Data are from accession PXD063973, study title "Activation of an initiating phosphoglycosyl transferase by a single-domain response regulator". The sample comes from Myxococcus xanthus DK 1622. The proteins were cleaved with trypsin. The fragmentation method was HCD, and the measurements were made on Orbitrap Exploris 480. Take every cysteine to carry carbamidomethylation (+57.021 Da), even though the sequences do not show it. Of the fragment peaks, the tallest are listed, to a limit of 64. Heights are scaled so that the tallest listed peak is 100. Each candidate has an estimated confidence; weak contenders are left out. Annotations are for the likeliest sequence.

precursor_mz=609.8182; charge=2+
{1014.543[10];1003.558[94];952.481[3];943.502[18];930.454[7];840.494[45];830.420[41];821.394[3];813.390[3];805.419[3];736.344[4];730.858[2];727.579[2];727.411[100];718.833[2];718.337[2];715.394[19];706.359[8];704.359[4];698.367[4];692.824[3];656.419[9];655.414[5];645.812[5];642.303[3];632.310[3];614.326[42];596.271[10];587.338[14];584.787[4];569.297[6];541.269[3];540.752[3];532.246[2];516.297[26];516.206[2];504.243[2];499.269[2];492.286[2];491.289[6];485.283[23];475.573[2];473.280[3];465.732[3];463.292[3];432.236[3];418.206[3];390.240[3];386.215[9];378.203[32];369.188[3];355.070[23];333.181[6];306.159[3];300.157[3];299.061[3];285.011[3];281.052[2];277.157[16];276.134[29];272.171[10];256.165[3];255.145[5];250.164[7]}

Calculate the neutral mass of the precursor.
1217.622 Da, which is the difference m/z − 1.00728 multiplied by 2.

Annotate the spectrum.
y(7) = 830.420, b(3) = 276.134, y(4) = 516.297, y(6) = 715.394, y(8) = 943.502, y(5) = 587.338, y(9) = 1014.543, y(6)-NH3 = 698.367, int. ALD = 300.157, y(7)-NH3 = 813.390, y(2) = 306.159, b(6) = 632.310, y(4)-NH3 = 499.269, b(5) = 504.243

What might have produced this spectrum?
GFALDQAPLMR, confident, 99%

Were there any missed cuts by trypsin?
No missed cleavages.